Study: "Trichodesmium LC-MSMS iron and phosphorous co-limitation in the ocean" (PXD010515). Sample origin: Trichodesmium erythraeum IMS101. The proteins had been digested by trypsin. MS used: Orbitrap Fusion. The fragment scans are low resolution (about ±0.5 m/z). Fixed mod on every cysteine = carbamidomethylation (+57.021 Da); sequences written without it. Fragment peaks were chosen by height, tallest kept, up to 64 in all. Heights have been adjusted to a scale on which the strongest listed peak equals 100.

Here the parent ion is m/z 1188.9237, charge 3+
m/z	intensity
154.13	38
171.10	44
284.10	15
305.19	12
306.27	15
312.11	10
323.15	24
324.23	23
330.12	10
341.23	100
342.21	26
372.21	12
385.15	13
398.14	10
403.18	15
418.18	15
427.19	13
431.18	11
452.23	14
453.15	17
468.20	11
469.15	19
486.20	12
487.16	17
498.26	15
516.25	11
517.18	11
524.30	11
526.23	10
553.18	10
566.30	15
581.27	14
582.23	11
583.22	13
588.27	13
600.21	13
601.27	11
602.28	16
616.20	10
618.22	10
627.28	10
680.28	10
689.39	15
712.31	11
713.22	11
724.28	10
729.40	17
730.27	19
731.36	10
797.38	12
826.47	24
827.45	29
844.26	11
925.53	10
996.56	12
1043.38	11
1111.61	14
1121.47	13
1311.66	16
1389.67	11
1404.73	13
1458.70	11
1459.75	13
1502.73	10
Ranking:
1) DSNTSLELGEDTITINTSSQFSLDAVHTVLQTK (highly likely)
Modifications: none; Chemical formula: C151H246N40O59; Cleavages seen: 10 of 32; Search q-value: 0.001; Observed mass: 3563.749 Da
Matched peaks:
m/z 588.27: y5
m/z 689.39: y6
m/z 826.47: y7
m/z 925.53: y8
m/z 996.56: y9
m/z 1111.61: y10
m/z 1311.66: y12
m/z 1458.70: y13
m/z 418.18: b4
m/z 618.22: b6
m/z 487.16: b5-H2O
m/z 600.21: b6-H2O
m/z 730.27: b7-NH3
m/z 731.36: b7-NH3 isotope